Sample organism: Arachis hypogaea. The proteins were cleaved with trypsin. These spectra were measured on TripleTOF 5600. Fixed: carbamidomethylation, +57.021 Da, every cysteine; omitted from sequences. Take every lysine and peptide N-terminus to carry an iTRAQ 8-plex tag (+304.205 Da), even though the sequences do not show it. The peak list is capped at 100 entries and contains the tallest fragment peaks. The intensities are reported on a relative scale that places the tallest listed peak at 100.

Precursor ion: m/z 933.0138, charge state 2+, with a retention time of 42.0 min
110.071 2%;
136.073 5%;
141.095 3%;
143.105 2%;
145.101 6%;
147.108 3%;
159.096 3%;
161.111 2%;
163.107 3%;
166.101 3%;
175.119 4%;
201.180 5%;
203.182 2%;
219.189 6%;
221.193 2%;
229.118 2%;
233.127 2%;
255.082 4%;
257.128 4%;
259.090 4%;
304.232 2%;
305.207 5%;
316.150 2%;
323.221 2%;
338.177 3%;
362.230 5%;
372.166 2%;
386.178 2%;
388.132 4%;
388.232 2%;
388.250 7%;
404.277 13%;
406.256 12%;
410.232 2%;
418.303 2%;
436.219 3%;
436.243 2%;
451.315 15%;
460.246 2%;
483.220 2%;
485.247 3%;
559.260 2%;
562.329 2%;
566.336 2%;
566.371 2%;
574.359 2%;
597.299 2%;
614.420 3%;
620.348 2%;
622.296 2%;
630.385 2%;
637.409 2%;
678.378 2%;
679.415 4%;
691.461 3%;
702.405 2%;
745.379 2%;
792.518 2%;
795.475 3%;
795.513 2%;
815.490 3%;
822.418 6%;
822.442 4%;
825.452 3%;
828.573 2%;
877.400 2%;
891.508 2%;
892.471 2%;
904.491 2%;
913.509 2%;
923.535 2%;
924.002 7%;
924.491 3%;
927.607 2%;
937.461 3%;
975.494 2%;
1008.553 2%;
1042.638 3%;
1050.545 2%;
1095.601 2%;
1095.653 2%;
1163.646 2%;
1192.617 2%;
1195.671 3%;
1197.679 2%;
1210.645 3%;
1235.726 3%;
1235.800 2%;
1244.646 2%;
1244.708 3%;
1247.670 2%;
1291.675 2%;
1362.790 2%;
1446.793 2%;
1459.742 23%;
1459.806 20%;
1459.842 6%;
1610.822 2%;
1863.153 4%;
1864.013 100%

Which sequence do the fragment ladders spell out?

Neutral mass 1864.013 Da (precursor m/z 933.0138, 2+).

The y ladder begins at 19.018 (water plus a proton) and is read from the C-terminus:
y1 175.119: +156.101 = R
y2 338.177: +163.058 = Y
y3 485.247: +147.070 = F
y? 822.418: +337.171 = a stretch that the mass alone does not identify
y? 937.461: +115.043 = D
y? 1050.545: +113.084 = L/I
y? 1291.675: +241.130 = possibly L/I + Q (order not shown)
From: last y ion; to: whole peptide (MH+); difference: 573.35 = a stretch that the mass alone does not identify

The b series is read from the N-terminus and starts from a proton (1.007):
b1 406.256: +405.249 = T with the terminal +304.21
b3 574.359: +168.103 = possibly A + P (order not shown)
b4 702.405: +128.046 = Q
b5 815.490: +113.085 = L/I

What the steps support is T(168.103 Da)QLLD(337.171 Da)FYR; they leave the rest open. Each L may be isoleucine.

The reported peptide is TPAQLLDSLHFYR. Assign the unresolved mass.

168.103: PA, 168.090 by calculation
337.171: SLH, 337.175 by calculation
The peptide's calculated mass is 1864.015 Da.

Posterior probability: 0.99
Peaks accounted for: 175.119 y1 | 338.177 y2 | 485.247 y3 | 822.418 y6 | 937.461 y7 | 1050.545 y8 | 1291.675 y10 | 1459.742 y12 | 406.256 b1 | 574.359 b3 | 702.405 b4 | 815.490 b5 | 1362.790 b10-18 | 924.002 p-18^2 | 924.491 p-17^2 | 110.071 Imm-H | 136.073 Imm-Y